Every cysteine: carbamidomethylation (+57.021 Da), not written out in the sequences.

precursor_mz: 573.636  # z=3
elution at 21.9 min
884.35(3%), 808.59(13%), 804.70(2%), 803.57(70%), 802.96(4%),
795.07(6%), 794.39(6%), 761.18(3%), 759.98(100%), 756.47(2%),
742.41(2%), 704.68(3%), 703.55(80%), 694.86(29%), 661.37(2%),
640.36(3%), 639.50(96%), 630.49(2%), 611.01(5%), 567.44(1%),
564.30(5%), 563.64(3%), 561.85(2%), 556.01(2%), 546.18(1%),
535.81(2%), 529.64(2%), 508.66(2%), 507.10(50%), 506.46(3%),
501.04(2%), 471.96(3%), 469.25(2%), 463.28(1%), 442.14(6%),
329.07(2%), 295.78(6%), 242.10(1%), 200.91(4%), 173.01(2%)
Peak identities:
442.14,b(4)
507.10,y(14)+++
611.01,y(11)++
630.49,y(12)-H2O++
639.50,y(12)++
703.55,y(13)++
759.98,y(14)++
794.39,y(15)-H2O++
803.57,y(15)++
Call: ISIQGSSGLSKDEIER - 99%
Mods: none
Molecular formula: C71H123N21O28
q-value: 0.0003
Precursor neutral mass: 1717.886 Da
Stretches of unproven order: S6-R16

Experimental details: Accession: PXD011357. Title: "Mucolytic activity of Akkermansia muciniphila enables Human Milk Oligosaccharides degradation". The sample was obtained from Akkermansia muciniphila ATCC BAA-835. Sample details: strain: Muc T (ATCC BAA-835); material: cells; genotype: wild type; medium: basal medium with 0.5% purified mucin; time: 15 h. Digestion enzyme: trypsin. Mass spectrometer LTQ Orbitrap, fragmentation CID. Fragments were measured at unit resolution, so match them within 0.5 m/z.